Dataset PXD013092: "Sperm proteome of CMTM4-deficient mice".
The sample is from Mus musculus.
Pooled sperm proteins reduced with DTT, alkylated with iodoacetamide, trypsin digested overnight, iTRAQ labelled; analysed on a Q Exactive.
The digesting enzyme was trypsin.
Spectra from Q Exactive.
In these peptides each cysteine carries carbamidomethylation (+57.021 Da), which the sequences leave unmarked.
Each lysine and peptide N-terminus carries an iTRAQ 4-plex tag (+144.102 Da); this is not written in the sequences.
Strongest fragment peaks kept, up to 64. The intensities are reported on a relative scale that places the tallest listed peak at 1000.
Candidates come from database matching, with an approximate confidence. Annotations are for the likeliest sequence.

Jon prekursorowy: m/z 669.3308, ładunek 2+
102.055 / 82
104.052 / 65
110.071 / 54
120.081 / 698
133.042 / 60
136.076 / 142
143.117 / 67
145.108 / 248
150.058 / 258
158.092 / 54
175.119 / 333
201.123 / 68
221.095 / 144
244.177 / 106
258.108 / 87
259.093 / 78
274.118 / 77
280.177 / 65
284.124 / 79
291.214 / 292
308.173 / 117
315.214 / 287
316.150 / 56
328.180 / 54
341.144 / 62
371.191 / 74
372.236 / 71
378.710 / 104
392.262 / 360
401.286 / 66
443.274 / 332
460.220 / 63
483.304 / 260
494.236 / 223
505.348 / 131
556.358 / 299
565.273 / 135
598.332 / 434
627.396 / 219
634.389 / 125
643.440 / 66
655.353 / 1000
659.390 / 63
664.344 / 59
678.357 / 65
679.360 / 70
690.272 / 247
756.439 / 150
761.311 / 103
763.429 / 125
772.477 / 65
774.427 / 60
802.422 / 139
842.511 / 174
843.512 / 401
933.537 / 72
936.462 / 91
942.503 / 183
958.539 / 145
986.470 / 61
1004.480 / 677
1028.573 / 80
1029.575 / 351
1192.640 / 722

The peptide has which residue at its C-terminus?
Methionine, written M.

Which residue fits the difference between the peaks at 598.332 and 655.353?
The residue mass of glycine (G) is 57.021, which matches the gap of 57.021.

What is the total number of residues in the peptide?
12 amino acid residues.

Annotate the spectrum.
- 655.353: b6
- 120.081: imm(F)
- 1004.480: b9
- 598.332: b5
- 315.214: b2
- 483.304: b4
- 150.058: y1
- 145.108: tag ion
- 221.095: y2
- 802.422: b7
- 244.177: b1
- 284.124: PAD internal
- 104.052: imm(M)
- 341.144: PADG internal
- 986.470: b9-H2O
- 774.427: a7
- 316.150: SDL internal

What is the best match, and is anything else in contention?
{"VAPADGFSDLAM": "confident"}

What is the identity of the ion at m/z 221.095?
m/z 221.095: y2, the last 2 residues (AM), charge 1+.

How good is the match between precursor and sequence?
Calculation gives m/z 669.3300, hence an error of +1.2 ppm.

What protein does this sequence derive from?
Golgi apparatus protein 1 (Glg1, Q61543), residues 1121 to 1132.